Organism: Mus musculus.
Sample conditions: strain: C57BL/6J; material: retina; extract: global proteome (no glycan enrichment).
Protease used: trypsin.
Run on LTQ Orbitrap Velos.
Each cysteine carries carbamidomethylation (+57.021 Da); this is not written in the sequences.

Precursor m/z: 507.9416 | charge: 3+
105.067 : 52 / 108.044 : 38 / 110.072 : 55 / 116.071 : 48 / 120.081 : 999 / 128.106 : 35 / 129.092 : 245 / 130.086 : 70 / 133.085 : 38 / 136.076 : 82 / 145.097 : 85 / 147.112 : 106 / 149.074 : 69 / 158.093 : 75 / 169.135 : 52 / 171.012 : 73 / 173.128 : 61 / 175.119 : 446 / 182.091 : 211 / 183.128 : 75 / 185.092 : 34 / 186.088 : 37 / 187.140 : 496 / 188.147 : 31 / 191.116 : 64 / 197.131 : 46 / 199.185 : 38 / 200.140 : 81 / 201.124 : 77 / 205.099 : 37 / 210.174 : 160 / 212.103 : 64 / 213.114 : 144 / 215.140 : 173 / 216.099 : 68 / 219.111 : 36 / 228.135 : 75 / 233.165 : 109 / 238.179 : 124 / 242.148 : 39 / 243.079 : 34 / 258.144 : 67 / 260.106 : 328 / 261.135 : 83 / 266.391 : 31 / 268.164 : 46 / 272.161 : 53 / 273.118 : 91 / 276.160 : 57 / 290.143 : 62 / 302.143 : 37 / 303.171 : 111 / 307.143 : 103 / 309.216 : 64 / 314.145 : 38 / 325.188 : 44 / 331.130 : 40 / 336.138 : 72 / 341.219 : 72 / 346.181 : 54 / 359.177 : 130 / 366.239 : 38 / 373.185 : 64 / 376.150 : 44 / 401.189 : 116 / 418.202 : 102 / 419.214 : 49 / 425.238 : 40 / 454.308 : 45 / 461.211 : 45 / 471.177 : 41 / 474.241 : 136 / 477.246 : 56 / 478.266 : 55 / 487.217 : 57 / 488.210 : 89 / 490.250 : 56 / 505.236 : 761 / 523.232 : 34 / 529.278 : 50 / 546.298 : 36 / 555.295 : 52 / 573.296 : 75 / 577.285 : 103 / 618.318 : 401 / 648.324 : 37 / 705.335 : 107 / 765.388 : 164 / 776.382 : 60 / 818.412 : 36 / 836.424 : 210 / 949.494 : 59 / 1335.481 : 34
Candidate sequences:
- TLMQVLAFLSQDR [99%]
PTMs: none | Chemical formula: C67H112N18O20S | Theoretical neutral mass: 1520.8021 Da | Precursor mass error: +0.6 ppm | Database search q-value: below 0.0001 | Order not fixed by the main ion series: T1-L2
Fragment matches: {"y1": 175.119, "y2": 290.143, "y3": 418.202, "y4": 505.236, "y5": 618.318, "y6": 765.388, "y7": 836.424, "y8": 949.494, "b2": 215.140, "b3": 346.181, "b4": 474.241, "b5": 573.296, "y1-NH3": 158.093, "y2-NH3": 273.118, "y4-H2O": 487.217, "y4-NH3": 488.210, "y7-H2O": 818.412, "b2-H2O": 197.131, "b5-H2O": 555.295, "a2": 187.140, "internal LS-CO": 173.128, "internal AF-CO": 191.116, "internal QV-CO": 200.140, "internal LS": 201.124, "internal SQ": 216.099, "internal AF": 219.111, "internal QV": 228.135, "internal MQ": 260.106, "internal QVL": 341.219, "imm(F)": 120.081}